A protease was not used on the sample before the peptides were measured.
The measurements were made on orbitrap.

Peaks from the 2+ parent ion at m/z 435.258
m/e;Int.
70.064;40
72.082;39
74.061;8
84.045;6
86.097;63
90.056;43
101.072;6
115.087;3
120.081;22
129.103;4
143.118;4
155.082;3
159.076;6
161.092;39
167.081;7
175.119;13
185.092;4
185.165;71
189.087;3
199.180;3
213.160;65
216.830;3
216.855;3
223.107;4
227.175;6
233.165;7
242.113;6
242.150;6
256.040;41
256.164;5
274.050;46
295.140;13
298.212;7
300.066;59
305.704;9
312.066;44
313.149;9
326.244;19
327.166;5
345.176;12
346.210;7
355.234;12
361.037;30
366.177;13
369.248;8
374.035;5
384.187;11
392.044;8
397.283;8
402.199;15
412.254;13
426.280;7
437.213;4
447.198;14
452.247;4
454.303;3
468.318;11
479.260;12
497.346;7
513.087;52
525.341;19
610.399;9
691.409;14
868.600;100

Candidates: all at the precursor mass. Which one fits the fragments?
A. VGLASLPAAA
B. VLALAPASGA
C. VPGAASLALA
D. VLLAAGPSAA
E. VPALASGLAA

Select D (VLLAAGPSAA). Totals of matched b and y ions: 2 for A, 5 for B, 1 for C, 9 for D and 2 for E.

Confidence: 99%
Assigned peaks:
ion	m/z
imm P	70.064
imm V	72.082
imm L/I	86.097
y1	90.056
internal GP	155.082
internal SA	159.076
y2	161.092
internal PS-H2O	167.081
internal PS	185.092
a2	185.165
internal LL-CO	199.180
b2	213.160
internal LL	227.175
internal GPS	242.113
internal LAA	256.164
internal LLA	298.212
internal AGPS	313.149
b3	326.244
y4-H2O	327.166
y4	345.176
internal LLAA	369.248
y5-H2O	384.187
b4	397.283
y5	402.199
b5	468.318
a6	497.346
b6	525.341
b8-H2O	691.409